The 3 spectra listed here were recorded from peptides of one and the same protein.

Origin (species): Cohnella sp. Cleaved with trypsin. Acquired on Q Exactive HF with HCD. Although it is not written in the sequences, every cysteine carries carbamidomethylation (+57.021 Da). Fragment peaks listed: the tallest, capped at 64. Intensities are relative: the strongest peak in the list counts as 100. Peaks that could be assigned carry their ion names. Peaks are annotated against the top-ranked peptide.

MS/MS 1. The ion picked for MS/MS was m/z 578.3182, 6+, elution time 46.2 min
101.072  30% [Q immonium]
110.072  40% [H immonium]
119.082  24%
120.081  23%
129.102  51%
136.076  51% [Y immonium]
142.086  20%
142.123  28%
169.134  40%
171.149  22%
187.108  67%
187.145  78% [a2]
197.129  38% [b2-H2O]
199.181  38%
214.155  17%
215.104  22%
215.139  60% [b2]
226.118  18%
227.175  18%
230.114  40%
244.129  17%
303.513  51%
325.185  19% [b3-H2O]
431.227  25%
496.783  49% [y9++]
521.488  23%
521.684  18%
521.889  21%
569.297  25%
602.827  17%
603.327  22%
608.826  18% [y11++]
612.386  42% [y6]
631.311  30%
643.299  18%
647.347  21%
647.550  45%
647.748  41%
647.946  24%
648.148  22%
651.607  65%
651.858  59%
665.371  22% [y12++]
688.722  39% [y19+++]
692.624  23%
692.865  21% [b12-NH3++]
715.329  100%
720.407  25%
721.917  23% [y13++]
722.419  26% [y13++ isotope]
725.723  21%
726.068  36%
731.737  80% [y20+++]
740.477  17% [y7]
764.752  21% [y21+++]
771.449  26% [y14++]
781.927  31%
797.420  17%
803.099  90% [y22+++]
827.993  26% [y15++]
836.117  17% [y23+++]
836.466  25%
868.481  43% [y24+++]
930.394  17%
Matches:
- ITQIDKYPVDVESQGHLVLISHHDKPGIIGR | 99%

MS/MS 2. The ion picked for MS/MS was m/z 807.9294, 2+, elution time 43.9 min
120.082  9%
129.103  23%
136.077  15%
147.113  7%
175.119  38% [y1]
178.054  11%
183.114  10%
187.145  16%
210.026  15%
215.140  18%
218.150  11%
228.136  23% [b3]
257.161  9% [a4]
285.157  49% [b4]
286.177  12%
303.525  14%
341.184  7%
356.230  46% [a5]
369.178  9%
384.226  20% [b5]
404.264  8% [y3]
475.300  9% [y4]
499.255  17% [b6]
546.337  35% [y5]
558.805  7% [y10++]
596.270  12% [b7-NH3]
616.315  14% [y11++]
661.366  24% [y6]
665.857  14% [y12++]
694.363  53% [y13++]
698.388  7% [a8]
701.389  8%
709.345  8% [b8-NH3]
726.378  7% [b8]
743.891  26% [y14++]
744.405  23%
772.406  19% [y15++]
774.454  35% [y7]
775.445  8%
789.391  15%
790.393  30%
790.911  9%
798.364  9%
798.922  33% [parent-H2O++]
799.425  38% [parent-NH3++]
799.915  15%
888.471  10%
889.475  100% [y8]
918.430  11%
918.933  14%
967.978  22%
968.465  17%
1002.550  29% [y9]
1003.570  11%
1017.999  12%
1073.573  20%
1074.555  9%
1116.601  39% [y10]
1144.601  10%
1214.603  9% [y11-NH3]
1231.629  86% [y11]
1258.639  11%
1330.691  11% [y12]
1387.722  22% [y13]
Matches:
- AGVGVDNIDLDAATKR | 99%

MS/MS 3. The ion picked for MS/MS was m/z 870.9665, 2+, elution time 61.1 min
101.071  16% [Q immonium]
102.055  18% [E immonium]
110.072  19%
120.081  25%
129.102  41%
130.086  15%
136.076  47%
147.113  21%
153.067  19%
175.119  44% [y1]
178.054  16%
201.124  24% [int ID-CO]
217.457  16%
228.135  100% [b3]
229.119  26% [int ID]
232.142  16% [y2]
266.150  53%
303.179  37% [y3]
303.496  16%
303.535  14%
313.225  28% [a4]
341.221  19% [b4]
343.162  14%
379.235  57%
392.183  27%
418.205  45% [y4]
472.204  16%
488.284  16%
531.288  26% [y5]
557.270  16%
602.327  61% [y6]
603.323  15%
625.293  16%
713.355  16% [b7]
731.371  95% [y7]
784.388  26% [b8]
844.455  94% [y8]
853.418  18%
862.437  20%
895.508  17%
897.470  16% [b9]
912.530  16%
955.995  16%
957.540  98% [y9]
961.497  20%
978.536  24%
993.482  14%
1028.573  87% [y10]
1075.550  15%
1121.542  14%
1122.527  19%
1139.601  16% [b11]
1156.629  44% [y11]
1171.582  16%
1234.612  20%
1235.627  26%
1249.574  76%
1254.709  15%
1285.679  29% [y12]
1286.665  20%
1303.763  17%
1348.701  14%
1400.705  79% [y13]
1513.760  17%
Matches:
- GGIIDEQALIEAIDAGR | 99%

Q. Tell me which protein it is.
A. D-3-phosphoglycerate dehydrogenase (serA, A0ABT6TF53, Cohnella hashimotonis).

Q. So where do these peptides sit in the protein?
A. AGVGVDNIDLDAATKR (72-87), GGIIDEQALIEAIDAGR (233-249), ITQIDKYPVDVESQGHLVLISHHDKPGIIGR (441-471).

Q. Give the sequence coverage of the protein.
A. Of 530 residues, they cover 64 (12%).